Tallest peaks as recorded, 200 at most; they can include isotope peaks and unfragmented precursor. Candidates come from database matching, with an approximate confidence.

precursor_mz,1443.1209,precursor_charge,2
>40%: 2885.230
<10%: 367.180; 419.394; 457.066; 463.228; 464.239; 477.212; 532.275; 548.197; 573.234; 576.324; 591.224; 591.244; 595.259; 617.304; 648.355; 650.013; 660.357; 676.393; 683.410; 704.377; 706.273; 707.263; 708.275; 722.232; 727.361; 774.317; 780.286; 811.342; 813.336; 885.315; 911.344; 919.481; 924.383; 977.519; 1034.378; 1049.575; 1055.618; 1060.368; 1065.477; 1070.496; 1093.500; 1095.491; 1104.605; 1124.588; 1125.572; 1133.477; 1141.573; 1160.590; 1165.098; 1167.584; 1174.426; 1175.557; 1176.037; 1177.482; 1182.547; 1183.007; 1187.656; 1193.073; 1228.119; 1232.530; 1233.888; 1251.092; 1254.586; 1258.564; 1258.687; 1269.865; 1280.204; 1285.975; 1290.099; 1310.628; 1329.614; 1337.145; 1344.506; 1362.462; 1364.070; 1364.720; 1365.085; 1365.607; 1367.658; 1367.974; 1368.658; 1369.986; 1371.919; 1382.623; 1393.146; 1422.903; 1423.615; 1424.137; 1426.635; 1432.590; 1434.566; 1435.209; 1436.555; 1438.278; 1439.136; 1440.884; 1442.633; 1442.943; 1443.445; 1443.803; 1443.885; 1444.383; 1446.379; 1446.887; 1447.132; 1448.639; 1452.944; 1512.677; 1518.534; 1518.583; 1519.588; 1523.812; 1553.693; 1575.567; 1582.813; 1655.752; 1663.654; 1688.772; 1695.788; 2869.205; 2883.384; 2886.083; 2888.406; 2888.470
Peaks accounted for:
463.228: y4
576.324: y5 +I
977.519: y9
1124.588: y10 +F
1310.628: y12 +GE
1367.658: y13 +G
1695.788: y16 +DNV
1364.070: y24^2
591.244: b6
706.273: b7 +D
1518.583: b13
573.234: b6-H2O
2885.230: p
1368.658: y13 iso1
1519.588: b13 iso1
Likeliest peptide: ASPDGYDC(+71.04)YFDNVGGEFSNTVIGQMK
Confidence: low
Runners-up: none

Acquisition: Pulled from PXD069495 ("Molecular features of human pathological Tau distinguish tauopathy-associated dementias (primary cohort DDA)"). The sample is from Homo sapiens. Sample details: material: cerebral cortex; clinical group: chronic traumatic encephalopathy; extract: sarkosyl-insoluble fraction. The peptides result from digestion with trypsin. For these measurements the instrument was timsTOF Pro.